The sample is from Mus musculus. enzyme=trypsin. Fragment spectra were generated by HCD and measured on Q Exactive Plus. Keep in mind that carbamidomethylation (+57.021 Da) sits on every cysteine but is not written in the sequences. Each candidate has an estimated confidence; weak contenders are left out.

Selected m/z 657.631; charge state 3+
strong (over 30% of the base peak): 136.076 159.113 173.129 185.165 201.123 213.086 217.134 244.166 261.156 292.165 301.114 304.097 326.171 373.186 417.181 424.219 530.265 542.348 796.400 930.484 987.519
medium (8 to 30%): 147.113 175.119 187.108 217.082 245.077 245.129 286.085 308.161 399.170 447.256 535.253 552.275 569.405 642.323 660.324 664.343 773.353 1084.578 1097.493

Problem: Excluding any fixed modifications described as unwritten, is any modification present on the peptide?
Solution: Yes. To report: acetylation on the N-terminus.

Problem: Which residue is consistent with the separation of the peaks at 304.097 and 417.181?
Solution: Measured gap 113.084 versus residue mass 113.084: a match to leucine or isoleucine (L/I).

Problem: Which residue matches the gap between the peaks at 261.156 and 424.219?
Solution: gap=163.063; residue=tyrosine (Y); residue mass=163.063

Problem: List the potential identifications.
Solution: [Acetyl]-TCLLNETGDEPFQYKN (good, 90%)

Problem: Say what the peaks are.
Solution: 261.16 [y2] | 424.22 [y3] | 552.28 [y4] | 796.40 [y6] | 1097.49 [y9] | 304.10 [b2] | 417.18 [b3] | 530.27 [b4] | 773.35 [b6] | 535.25 [y4-NH3] | 286.09 [b2-H2O] | 399.17 [b3-H2O] | 373.19 [PFQ internal] | 664.34 [PFQYK internal] | 136.08 [imm Y]

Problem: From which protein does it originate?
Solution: Glutamine synthetase (Glul, P15105), residues 358 to 373 (not unique: other genes encoding it, 1).